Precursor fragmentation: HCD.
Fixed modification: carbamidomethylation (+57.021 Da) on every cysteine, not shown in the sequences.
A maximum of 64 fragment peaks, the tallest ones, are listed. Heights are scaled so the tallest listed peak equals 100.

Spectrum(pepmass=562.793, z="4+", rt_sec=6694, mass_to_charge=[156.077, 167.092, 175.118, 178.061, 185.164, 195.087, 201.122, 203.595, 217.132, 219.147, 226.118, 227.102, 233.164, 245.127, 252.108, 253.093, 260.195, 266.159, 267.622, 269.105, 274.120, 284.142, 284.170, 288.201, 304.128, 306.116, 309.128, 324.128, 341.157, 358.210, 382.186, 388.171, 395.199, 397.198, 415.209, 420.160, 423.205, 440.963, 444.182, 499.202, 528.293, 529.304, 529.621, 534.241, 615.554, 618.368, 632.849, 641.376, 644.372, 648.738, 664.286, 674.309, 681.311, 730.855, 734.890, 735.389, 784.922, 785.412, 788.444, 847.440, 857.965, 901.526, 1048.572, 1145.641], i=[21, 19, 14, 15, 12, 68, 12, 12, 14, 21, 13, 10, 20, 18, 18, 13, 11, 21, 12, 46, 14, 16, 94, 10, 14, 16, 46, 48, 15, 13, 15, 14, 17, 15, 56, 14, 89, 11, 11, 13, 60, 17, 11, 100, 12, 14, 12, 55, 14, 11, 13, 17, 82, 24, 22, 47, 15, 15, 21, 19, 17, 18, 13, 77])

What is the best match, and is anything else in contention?
GHGGPQFVADHPFLFLIMHK
Probability correct: 99%

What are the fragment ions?
mz,ion
284.170,y2
415.209,y3
528.293,y4
641.376,y5
788.444,y6
901.526,y7
1145.641,y9
734.890,y12^2
857.965,y14^2
195.087,b2
252.108,b3
309.128,b4
203.595,b5^2
534.241,b6
267.622,b6^2
681.311,b7
341.157,b7^2
674.309,b13^2
730.855,b14^2
266.159,y2-H2O
397.198,y3-H2O
388.171,b5-H2O
664.286,b7-NH3
167.092,a2
217.132,int PF-CO
226.118,int PQ
245.127,int PF
253.093,int DH
269.105,int MH
324.128,int ADH
358.210,int PFL
382.186,int HPF

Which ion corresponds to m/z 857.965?
The peak at m/z 857.965 is y14^2: the last 14 residues (FVADHPFLFLIMHK), charge 2+.

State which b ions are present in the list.
b2, b3, b4, b5, b6, b7, b13 and b14.

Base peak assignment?
The peak at m/z 534.241 is assigned to b6, which represents the first 6 residues (GHGGPQ), charge 1+.

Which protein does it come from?
Plasminogen activator inhibitor 2 (SERPINB2, P05120), residues 382 to 401.